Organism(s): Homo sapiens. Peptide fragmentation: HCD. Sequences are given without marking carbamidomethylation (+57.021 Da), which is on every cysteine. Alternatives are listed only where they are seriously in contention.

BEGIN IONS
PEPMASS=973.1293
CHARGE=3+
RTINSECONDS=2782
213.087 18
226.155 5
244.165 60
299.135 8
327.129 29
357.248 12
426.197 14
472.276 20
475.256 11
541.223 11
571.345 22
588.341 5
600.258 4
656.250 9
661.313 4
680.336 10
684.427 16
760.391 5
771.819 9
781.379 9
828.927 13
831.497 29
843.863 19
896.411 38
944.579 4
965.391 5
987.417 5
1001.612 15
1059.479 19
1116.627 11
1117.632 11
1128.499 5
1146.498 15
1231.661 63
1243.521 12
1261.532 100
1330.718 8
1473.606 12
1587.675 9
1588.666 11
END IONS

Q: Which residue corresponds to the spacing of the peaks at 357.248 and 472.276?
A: The step is 115.028; aspartate (D) has residue mass 115.027 and matches it.

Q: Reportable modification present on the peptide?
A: Yes, modified as follows: cyclisation to pyroglutamate on the N-terminus.

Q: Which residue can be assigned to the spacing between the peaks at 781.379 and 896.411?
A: The gap amounts to 115.032; the matching residue is aspartate (D) at residue mass 115.027.

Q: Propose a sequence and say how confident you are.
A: [Gln->pyro-Glu]-QGKPQSATDYSDPDNVDDGLFIVDIPK
Posterior probability: 0.99

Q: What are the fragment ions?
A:
- 213.087: int. DP
- 226.155: y2-H2O
- 244.165: y2
- 327.129: int. PDN
- 357.248: y3
- 426.197: int. PDNV
- 472.276: y4
- 475.256: int. FIVD
- 541.223: int. PDNVD
- 571.345: y5
- 600.258: int. PQSATD
- 656.250: int. PDNVDD
- 680.336: b7
- 684.427: y6
- 781.379: b8
- 828.927: y15(2+)
- 831.497: y7
- 843.863: b16(2+)
- 896.411: b9
- 944.579: y8
- 987.417: b19(2+)
- 1001.612: y9
- 1059.479: b10
- 1116.627: y10
- 1117.632: y10+i
- 1128.499: b11-H2O
- 1146.498: b11
- 1231.661: y11
- 1243.521: b12-H2O
- 1261.532: b12
- 1330.718: y12
- 1473.606: b14
- 1587.675: b15
- 1588.666: b15+i

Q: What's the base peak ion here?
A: Ion b12 is the peak at m/z 1261.532: the first 12 residues (QGKPQSATDYSD), charge 1+.

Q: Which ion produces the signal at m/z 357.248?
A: The peak at m/z 357.248 comes from y3, that is, the last 3 residues (IPK), charge 1+.

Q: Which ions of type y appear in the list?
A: y2, y3, y4, y5, y6, y7, y8, y9, y10, y11, y12 and y15.

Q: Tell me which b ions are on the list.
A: b7, b8, b9, b10, b11, b12, b14, b15, b16 and b19.